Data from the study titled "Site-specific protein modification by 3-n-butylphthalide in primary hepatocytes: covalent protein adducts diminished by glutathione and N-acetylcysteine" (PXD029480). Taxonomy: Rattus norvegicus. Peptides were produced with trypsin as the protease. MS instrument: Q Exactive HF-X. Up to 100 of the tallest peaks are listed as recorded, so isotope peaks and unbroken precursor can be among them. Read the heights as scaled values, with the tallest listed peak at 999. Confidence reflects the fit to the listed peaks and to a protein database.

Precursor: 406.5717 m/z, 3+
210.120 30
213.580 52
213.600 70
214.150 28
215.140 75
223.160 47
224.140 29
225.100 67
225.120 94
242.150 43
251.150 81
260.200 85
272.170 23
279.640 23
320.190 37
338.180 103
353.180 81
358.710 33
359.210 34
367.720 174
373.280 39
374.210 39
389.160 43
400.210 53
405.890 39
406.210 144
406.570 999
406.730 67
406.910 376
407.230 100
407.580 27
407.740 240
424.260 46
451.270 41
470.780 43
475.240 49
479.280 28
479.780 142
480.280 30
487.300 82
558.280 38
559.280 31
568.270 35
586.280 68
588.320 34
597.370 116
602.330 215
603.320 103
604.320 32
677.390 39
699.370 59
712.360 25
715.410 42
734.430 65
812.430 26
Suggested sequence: ELQLHSHLLK
Posterior probability: 99%
Modifications: none; Calculated monoisotopic mass: 1216.6928 Da; Intensity explained: 50%; Backbone bonds with an ion: 4 of 9; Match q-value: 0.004; Protein: 2-oxoadipate dehydrogenase complex component E1 (Dhtkd1, Q4KLP0); Position in protein: 544-553; Organism: Rattus norvegicus; Precursor neutral mass: 1216.693 Da; Specificity: one end was not made by the enzyme; Stretches of unproven order: E1-Q3, S6-H7, L8-K10
Fragment matches:
406.570: p+++
367.720: y6++
479.780: y8-NH3++
597.370: y5+
338.180: internal LHS
603.320: b5-H2O+
225.120: b2-H2O+
251.150: internal LH
353.180: b3-H2O+
215.140: a2+
225.100: internal HS
734.430: y6+
475.240: internal LHSH
424.260: y7++
242.150: internal LQ
373.280: y3+
358.710: y6-H2O++
604.320: b5-H2O+ 13C
480.280: y8-NH3++ 13C
479.280: y8-H2O++